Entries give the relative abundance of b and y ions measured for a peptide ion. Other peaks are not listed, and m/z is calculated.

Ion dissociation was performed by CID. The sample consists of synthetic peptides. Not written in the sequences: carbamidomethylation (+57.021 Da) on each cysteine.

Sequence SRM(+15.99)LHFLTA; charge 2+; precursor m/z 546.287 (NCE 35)
1. 191.103  61 y2
2. 244.140  5 b2
3. 304.187  30 y3
4. 321.163  66 b5 2+
5. 391.176  7 b3
6. 394.697  487 b6 2+
7. 451.239  999 b7 2+
8. 451.255  999 y4
9. 501.763  675 b8 2+
10. 502.771  11 y8 2+
11. 504.260  51 b4
12. 588.314  33 y5
13. 641.319  205 b5
14. 701.398  3 y6
15. 788.387  129 b6
16. 848.433  9 y7
17. 901.471  93 b7
18. 1002.519  1 b8

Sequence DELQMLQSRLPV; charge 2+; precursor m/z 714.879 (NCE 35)
1. 215.139  202 y2
2. 245.077  8 b2
3. 328.223  70 y3
4. 350.211  1 y6 2+
5. 358.161  13 b3
6. 406.753  1 y7 2+
7. 472.273  6 y8 2+
8. 484.324  78 y4
9. 486.219  18 b4
10. 536.303  13 y9 2+
11. 551.271  190 b9 2+
12. 571.356  100 y5
13. 592.845  35 y10 2+
14. 607.814  125 b10 2+
15. 617.260  29 b5
16. 656.340  99 b11 2+
17. 699.415  90 y6
18. 730.344  50 b6
19. 812.499  44 y7
20. 858.403  53 b7
21. 943.539  44 y8
22. 945.435  33 b8
23. 1071.598  15 y9
24. 1101.536  183 b9
25. 1184.682  3 y10
26. 1214.620  999 b10
27. 1311.673  1 b11

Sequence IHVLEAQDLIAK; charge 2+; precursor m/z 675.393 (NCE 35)
1. 218.150  23 y2
2. 251.150  411 b2
3. 331.234  25 y3
4. 332.195  51 b6 2+
5. 344.205  1 y6 2+
6. 350.219  434 b3
7. 396.224  6 b7 2+
8. 444.245  70 y8 2+
9. 444.318  70 y4
10. 463.303  84 b4
11. 510.280  17 b9 2+
12. 550.322  5 y10 2+
13. 559.345  58 y5
14. 566.822  10 b10 2+
15. 592.345  146 b5
16. 618.851  316 y11 2+
17. 663.382  75 b6
18. 687.404  65 y6
19. 758.441  218 y7
20. 791.441  37 b7
21. 887.483  310 y8
22. 906.468  79 b8
23. 1000.567  759 y9
24. 1019.552  88 b9
25. 1099.636  999 y10
26. 1132.636  125 b10
27. 1203.673  80 b11
28. 1236.695  1 y11

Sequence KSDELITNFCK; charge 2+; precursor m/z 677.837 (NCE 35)
1. 216.134  14 b2
2. 287.148  11 b5 2+
3. 307.143  71 y2
4. 331.161  78 b3
5. 335.155  2 y5 2+
6. 394.213  16 b7 2+
7. 448.239  6 y7 2+
8. 451.235  2 b8 2+
9. 454.212  73 y3
10. 460.204  31 b4
11. 524.769  19 b9 2+
12. 568.255  100 y4
13. 570.274  7 y9 2+
14. 573.288  71 b5
15. 604.784  44 b10 2+
16. 669.302  999 y5
17. 686.372  74 b6
18. 782.387  208 y6
19. 787.420  51 b7
20. 895.471  178 y7
21. 901.463  52 b8
22. 1024.513  145 y8
23. 1048.531  76 b9
24. 1139.540  107 y9
25. 1208.562  126 b10
26. 1226.572  339 y10

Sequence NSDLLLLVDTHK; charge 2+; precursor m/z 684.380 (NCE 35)
1. 202.082  69 b2
2. 284.172  31 y2
3. 317.109  184 b3
4. 356.703  4 y6 2+
5. 385.219  240 y3
6. 413.245  83 y7 2+
7. 430.193  194 b4
8. 500.246  424 y4
9. 526.329  170 y9 2+
10. 543.277  266 b5
11. 583.843  176 y10 2+
12. 599.315  571 y5
13. 611.327  56 b11 2+
14. 627.359  107 y11 2+
15. 656.361  277 b6
16. 712.399  835 y6
17. 769.445  138 b7
18. 825.483  999 y7
19. 868.514  129 b8
20. 938.567  519 y8
21. 983.541  63 b9
22. 1051.651  133 y9
23. 1084.589  23 b10
24. 1166.678  87 y10
25. 1221.647  55 b11
26. 1253.710  3 y11

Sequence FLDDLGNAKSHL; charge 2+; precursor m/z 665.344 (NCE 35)
1. 261.160  217 b2
2. 269.161  118 y2
3. 335.188  1 y6 2+
4. 356.193  130 y3
5. 376.187  117 b3
6. 420.240  83 y8 2+
7. 477.754  167 y9 2+
8. 484.288  139 y4
9. 487.751  14 b9 2+
10. 491.214  422 b4
11. 531.267  95 b10 2+
12. 535.267  467 y10 2+
13. 555.325  157 y5
14. 591.809  248 y11 2+
15. 599.796  999 b11 2+
16. 604.298  135 b5
17. 669.368  12 y6
18. 726.389  867 y7
19. 775.362  24 b7
20. 839.473  461 y8
21. 846.399  79 b8
22. 954.500  151 y9
23. 974.494  65 b9
24. 1061.526  75 b10
25. 1069.527  369 y10
26. 1182.611  20 y11
27. 1198.585  19 b11